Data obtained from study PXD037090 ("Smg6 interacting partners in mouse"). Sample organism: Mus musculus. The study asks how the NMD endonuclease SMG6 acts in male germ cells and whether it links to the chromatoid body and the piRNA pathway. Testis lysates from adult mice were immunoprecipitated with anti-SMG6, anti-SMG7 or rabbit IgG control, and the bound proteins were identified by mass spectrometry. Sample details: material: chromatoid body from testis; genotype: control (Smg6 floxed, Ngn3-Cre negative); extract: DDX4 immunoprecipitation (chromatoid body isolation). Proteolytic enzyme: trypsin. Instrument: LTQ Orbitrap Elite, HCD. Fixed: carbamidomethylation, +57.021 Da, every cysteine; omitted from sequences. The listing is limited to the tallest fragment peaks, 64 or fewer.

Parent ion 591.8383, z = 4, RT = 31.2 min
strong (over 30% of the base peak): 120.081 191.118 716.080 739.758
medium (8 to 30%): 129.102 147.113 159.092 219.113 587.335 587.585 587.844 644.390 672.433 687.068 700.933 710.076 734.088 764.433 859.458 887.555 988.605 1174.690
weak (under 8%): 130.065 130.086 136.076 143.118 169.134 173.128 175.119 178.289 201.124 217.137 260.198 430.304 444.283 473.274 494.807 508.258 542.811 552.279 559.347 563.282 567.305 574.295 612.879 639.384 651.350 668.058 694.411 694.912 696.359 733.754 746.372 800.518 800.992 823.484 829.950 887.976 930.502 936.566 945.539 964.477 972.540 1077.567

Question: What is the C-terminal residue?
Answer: Lysine, i.e. K.

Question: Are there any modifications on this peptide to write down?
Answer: None.

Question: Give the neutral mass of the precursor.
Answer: Applying (m/z − 1.00728) × 4 yields 2363.324 Da.

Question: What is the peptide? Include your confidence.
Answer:
1. FASGSADKSIIIWTSKLEGILK	strong, 90%

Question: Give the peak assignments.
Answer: 147.11 y1 +K; 260.20 y2 +L; 430.30 y4 +GI; 559.35 y5 +E; 672.43 y6 +L; 800.52 y7 +K; 887.56 y8 +S; 444.28 y8(2+); 988.61 y9 +T; 494.81 y9(2+); 1174.69 y10 +W; 587.84 y10(2+); 644.39 y11(2+) +I; 700.93 y12(2+) +I; 800.99 y14(2+) +SI; 668.06 y18(3+); 687.07 y19(3+) +G; 716.08 y20(3+) +S; 739.76 y21(3+) +A; 219.11 b2 +FA; 964.48 b10; 1077.57 b11 +I; 129.10 y1-H2O; 130.09 y1-NH3; 191.12 a2; 587.34 parent-H2O(4+); 587.59 parent-NH3(4+); 173.13 SI-CO internal; 201.12 SI internal; 120.08 Imm-F; 159.09 Imm-W

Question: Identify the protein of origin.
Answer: Intraflagellar transport protein 122 homolog (Ift122, Q6NWV3), residues 68 to 89.